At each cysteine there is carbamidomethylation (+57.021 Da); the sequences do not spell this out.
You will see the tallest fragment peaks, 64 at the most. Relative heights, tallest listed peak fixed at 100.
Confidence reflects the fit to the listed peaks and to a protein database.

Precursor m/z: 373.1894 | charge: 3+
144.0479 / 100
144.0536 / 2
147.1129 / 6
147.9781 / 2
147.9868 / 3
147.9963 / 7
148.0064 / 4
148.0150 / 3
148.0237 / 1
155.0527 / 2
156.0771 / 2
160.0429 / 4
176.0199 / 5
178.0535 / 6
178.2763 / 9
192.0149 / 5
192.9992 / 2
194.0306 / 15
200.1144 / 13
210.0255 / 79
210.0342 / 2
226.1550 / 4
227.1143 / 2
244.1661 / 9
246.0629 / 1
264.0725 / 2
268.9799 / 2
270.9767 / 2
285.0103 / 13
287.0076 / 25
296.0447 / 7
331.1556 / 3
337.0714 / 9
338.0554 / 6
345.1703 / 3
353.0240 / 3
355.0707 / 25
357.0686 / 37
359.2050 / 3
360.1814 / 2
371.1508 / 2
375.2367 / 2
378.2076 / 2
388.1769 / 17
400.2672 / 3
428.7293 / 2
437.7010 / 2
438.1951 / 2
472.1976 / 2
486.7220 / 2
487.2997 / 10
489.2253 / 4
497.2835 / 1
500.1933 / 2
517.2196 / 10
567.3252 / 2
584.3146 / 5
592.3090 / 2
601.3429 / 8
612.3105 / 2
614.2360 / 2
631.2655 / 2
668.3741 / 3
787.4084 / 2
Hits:
* (+43.01)-RMGENSRPK (confidence 85%)
PTMs: carbamylation on the N-terminus | Precursor error: +0.5 ppm | Explained intensity: 20% | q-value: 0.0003 | Protein: Probable ubiquitin carboxyl-terminal hydrolase MINDY-4 (MINDY4, Q4G0A6) | Organism: Homo sapiens | Neutral mass: 1116.546 Da | Residues the ladder does not order: none
Fragment matches:
144.0479 / 100 [none]
144.0536 / 2 [none]
147.1129 / 6 [y1]
147.9781 / 2 [none]
147.9868 / 3 [none]
147.9963 / 7 [none]
148.0064 / 4 [none]
148.0150 / 3 [none]
148.0237 / 1 [none]
155.0527 / 2 [none]
156.0771 / 2 [none]
160.0429 / 4 [none]
176.0199 / 5 [none]
178.0535 / 6 [none]
178.2763 / 9 [none]
192.0149 / 5 [none]
192.9992 / 2 [none]
194.0306 / 15 [none]
200.1144 / 13 [b1]
210.0255 / 79 [none]
210.0342 / 2 [none]
226.1550 / 4 [y2-H2O]
227.1143 / 2 [none]
244.1661 / 9 [y2]
246.0629 / 1 [none]
264.0725 / 2 [none]
268.9799 / 2 [none]
270.9767 / 2 [none]
285.0103 / 13 [none]
287.0076 / 25 [none]
296.0447 / 7 [none]
331.1556 / 3 [b2]
337.0714 / 9 [none]
338.0554 / 6 [none]
345.1703 / 3 [none]
353.0240 / 3 [none]
355.0707 / 25 [none]
357.0686 / 37 [none]
359.2050 / 3 [none]
360.1814 / 2 [a3]
371.1508 / 2 [b3-NH3]
375.2367 / 2 [none]
378.2076 / 2 [none]
388.1769 / 17 [b3]
400.2672 / 3 [y3]
428.7293 / 2 [none]
437.7010 / 2 [b7++]
438.1951 / 2 [none]
472.1976 / 2 [none]
486.7220 / 2 [none]
487.2997 / 10 [y4]
489.2253 / 4 [a4]
497.2835 / 1 [none]
500.1933 / 2 [b4-NH3]
517.2196 / 10 [b4]
567.3252 / 2 [none]
584.3146 / 5 [y5-NH3]
592.3090 / 2 [none]
601.3429 / 8 [y5]
612.3105 / 2 [none]
614.2360 / 2 [b5-NH3]
631.2655 / 2 [b5]
668.3741 / 3 [none]
787.4084 / 2 [y7]

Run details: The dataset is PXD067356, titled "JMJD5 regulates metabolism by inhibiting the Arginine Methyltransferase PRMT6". Species in the dataset: Homo sapiens and Mus musculus. Recorded for this sample: genotype: JMJD5 wild type. Peptides were produced with trypsin as the protease. MS2 spectra: HCD, acquired on Orbitrap Fusion Lumos.